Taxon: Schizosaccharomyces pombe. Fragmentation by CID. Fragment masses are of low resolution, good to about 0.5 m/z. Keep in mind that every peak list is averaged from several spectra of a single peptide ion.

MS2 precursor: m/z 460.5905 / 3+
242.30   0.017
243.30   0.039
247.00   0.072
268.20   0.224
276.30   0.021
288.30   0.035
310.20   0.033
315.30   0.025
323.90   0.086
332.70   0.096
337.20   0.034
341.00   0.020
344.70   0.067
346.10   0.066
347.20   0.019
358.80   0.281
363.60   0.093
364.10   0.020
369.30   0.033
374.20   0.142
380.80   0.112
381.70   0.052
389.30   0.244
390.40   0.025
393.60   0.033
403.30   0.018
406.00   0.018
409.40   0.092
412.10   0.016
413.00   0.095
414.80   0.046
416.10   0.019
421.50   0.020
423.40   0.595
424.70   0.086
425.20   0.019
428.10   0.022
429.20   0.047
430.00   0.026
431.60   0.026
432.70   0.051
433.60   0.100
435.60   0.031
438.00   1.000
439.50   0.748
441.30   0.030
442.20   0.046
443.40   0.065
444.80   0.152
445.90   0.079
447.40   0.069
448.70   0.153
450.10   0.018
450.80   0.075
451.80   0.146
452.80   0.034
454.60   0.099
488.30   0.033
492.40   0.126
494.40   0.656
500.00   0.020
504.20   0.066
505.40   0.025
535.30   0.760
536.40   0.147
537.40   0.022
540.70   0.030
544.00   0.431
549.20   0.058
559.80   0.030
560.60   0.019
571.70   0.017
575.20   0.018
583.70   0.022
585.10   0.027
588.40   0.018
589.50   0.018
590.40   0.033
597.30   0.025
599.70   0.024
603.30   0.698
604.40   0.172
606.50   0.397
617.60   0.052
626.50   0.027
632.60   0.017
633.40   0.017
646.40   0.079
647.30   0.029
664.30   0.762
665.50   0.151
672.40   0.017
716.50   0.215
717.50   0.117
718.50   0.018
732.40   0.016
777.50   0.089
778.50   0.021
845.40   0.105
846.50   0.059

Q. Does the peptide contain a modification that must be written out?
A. No, none.

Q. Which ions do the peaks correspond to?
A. 268.20 is y4²⁺, 310.20 is y2, 332.70 is y5²⁺, 358.80 is b6²⁺, 389.30 is b3 or y6²⁺, 423.40 is b7²⁺, 438.00 is y3, 454.60 is parent-H2O³⁺, 504.20 is b4, 505.40 is b4 iso1, 535.30 is y4, 536.40 is y4 iso1, 603.30 is b5, 604.40 is b5 iso1, 664.30 is y5, 716.50 is b6, 717.50 is b6 iso1, 777.50 is y6, 778.50 is y6 iso1, 845.40 is b7, 846.50 is b7 iso1

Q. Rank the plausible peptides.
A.
#1 KLFDVIEPQYK, 99%